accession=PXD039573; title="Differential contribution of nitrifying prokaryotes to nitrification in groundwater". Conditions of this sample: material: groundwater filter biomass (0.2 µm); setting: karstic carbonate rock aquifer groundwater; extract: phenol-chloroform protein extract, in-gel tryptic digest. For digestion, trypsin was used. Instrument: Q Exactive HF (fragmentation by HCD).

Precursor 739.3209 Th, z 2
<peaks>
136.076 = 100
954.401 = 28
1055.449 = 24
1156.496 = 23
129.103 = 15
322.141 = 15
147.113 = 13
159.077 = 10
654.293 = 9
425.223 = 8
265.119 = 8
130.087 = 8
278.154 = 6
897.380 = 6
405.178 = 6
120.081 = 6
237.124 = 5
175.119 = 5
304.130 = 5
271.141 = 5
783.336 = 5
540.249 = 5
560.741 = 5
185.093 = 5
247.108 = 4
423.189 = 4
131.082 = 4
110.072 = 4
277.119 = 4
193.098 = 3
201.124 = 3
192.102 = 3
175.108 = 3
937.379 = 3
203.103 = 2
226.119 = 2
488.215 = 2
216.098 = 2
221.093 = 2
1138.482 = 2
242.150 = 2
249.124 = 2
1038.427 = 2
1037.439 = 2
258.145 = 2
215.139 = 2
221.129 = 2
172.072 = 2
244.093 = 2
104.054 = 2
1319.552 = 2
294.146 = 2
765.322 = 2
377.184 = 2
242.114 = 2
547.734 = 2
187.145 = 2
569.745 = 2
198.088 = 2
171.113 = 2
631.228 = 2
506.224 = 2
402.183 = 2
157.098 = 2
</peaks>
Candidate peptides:
1. TGYTTGNENDFMK (firm)
Calculated mass: 1476.6191 Da; Precursor mass error: +5.5 ppm; Matched intensity: 86%
Marked peaks: 104.054 immonium M, 120.081 immonium F, 129.103 y1-H2O, 130.087 y1-NH3, 131.082 a2, 136.076 immonium Y, 147.113 y1, 159.077 b2, 172.072 int(GN), 175.108 int(TT-CO), 185.093 int(TT-H2O), 193.098 int(GY-CO), 203.103 int(TT), 216.098 int(NE-CO), 221.093 int(GY), 237.124 int(YT-CO), 244.093 int(NE), 247.108 int(YT-H2O), 265.119 int(YT), 278.154 y2, 294.146 a3, 304.130 b3-H2O, 322.141 b3, 405.178 b4-H2O, 423.189 b4, 425.223 y3, 506.224 b5-H2O, 540.249 y4, 569.745 y10-H2O²⁺, 654.293 y5, 765.322 y6-H2O, 783.336 y6, 897.380 y7, 937.379 y8-NH3, 954.401 y8, 1037.439 y9-H2O, 1038.427 y9-NH3, 1055.449 y9, 1138.482 y10-H2O, 1156.496 y10, 1319.552 y11